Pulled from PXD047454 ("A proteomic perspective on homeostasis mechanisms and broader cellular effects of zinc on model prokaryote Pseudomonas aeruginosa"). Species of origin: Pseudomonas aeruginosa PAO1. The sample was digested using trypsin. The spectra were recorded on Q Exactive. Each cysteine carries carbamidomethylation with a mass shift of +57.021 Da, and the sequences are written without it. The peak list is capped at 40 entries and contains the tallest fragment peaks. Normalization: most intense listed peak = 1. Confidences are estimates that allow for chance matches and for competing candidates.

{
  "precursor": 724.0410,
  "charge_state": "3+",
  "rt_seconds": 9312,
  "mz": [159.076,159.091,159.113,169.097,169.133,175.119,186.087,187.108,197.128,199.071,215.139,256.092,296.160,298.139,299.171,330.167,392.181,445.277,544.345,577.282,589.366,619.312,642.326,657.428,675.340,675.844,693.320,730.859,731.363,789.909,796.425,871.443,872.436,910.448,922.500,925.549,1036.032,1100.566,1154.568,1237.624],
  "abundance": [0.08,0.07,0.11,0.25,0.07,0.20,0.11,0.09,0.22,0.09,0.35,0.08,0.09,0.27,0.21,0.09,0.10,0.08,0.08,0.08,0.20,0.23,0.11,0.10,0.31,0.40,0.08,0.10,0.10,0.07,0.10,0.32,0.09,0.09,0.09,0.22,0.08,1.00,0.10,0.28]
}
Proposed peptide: VSELYDLIHPNANDTLTVR
Conf.: 0.90
Competing matches: -
Mods: none; Elemental formula: C95H152N26O32; Intensity explained: 60%; From protein: Probable antioxidant protein (PA3450, Q9HYF6); Protein positions: 104-122; Protein's organism: Pseudomonas aeruginosa; Residues the ladder does not order: E3-L4, D6-I8, P10-D14, T15-V18
Annotation: 159.113 = a2, 169.097 = b2-H2O, 175.119 = y1, 186.087 = internal NA, 187.108 = b2, 197.128 = internal TL-H2O, 215.139 = internal TL, 298.139 = b3-H2O, 330.167 = internal SEL, 392.181 = internal LYD, 589.366 = y5, 619.312 = y11++, 789.909 = y14++, 871.443 = y15++, 872.436 = y8-NH3, 1036.032 = y18++, 1100.566 = y10, 1237.624 = y11